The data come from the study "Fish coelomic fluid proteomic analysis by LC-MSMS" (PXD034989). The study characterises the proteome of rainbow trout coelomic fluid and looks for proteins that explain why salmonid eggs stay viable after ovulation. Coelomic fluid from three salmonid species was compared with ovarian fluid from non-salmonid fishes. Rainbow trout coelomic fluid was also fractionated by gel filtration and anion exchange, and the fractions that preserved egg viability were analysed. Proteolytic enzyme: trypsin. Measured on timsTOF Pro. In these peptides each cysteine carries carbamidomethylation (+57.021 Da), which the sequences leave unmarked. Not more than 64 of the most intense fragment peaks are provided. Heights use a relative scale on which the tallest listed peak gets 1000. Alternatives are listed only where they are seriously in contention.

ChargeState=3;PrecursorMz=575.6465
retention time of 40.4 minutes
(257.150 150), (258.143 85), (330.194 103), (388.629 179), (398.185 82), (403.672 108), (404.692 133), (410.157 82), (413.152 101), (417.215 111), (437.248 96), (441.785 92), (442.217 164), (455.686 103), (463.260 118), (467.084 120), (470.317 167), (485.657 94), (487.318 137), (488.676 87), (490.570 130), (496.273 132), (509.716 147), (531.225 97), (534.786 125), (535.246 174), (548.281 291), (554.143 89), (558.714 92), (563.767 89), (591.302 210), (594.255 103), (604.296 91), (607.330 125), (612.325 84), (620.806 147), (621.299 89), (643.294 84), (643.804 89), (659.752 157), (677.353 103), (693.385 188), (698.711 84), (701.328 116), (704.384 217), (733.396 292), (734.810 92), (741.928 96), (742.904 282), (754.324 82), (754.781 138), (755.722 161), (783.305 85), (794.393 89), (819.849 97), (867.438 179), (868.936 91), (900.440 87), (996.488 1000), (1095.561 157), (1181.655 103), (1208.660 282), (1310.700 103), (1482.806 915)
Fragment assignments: 487.318 y4+ | 693.385 y11++ | 1482.806 y12+ +P | 704.384 b6+ | 417.215 b7++ +E | 258.143 y2-NH3+ | 733.396 y12-NH3++
Hits:
  LEPHRAELYEVLQK - very likely, 90%
PTMs: none
Elemental formula: C78H125N21O23
Matched intensity: 20%
Cleavages seen: 5 of 13
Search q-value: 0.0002